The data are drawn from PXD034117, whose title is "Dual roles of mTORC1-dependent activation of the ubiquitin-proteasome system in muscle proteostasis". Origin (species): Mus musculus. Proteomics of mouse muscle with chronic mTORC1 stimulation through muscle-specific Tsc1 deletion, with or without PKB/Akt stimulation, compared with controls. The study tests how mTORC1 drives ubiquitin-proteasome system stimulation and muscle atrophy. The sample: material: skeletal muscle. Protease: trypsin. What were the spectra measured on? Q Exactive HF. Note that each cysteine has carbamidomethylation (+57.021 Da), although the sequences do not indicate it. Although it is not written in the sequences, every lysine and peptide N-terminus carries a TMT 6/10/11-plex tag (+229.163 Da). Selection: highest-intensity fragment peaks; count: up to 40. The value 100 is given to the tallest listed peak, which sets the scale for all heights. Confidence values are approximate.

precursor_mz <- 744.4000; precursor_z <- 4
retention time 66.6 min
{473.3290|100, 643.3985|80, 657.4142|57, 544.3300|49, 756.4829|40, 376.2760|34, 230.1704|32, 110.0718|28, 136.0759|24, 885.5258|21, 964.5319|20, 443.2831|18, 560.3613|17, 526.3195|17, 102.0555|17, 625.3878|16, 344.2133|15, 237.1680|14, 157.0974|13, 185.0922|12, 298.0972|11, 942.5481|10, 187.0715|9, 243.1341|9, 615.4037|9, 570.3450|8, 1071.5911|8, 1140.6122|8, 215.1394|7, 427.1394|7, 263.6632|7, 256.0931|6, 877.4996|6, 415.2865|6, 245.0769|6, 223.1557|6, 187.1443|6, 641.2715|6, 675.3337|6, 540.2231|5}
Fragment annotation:
376.2760	y1 +K
473.3290	y2 +P
237.1680	y2 2+
560.3613	y3 +S
657.4142	y4 +P
877.4996	y6 +GY
964.5319	y7 +S
344.2133	b1 +N
443.2831	b2 +V
544.3300	b3 +T
643.3985	b4 +V
756.4829	b5 +I
885.5258	b6 +E
942.5481	b7 +G
1071.5911	b8 +E
526.3195	b3-H2O
625.3878	b4-H2O
1140.6122	b9-H2O
415.2865	a2
615.4037	a4
157.0974	int. PS-CO
185.0922	int. PS
187.0715	int. EG
187.1443	int. TL-CO
215.1394	int. TL
243.1341	int. IE
298.0972	int. CH
427.1394	int. ECH
540.2231	int. LECH
102.0555	imm(E)
110.0718	imm(H)
136.0759	imm(Y)
230.1704	tag ion
ID: NVTVIEGESVTLECHISGYPSPK
Assignment confidence: 99%
Monoisotopic mass: 2973.5523 Da
Precursor error: +6.2 ppm
Explained intensity: 94%
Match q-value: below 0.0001
Taxon: Mus musculus
Residues the ladder does not order: S9-I16, G18-Y19